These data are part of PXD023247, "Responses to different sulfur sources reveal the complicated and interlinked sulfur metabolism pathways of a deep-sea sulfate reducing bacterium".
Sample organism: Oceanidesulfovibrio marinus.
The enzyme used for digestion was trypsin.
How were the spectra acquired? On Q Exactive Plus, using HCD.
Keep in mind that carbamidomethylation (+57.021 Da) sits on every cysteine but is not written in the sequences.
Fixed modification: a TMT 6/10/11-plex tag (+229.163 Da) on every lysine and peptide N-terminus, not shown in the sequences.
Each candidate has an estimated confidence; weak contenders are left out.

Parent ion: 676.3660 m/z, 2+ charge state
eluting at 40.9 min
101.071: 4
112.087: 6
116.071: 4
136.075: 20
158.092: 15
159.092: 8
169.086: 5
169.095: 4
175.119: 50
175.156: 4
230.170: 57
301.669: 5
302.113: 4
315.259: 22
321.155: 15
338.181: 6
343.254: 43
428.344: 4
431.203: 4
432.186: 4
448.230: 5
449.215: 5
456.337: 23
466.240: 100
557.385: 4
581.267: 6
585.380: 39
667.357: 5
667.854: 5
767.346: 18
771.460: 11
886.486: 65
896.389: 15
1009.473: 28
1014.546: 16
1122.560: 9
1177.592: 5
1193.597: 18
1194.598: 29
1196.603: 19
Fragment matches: y1+ (175.12); y2+ (338.18); y3+ (466.24); y4+ (581.27); y5+ (767.35); y6+ (896.39); y7+ (1009.47); b1+ (343.25); b2+ (456.34); b3+ (585.38); b4+ (771.46); b5+ (886.49); b6+ (1014.55); y1-NH3+ (158.09); y2-NH3+ (321.16); y3-H2O+ (448.23); y3-NH3+ (449.22); a1+ (315.26); a2+ (428.34); a3+ (557.39); parent-H2O++ (667.36); parent-NH3++ (667.85); internal WD (302.11); imm(Q) (101.07); imm(R-NH3) (112.09); imm(Y) (136.08); imm(W) (159.09); whole tag (230.17)
Peptide matches: {"LIEWDQYR": "firm, 99%"}
Modified residues: only the fixed ones
Molecular formula: C60[13C]4H95N14[15N]O17
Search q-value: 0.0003
Precursor neutral mass: 1350.717 Da
Stretches of unproven order: none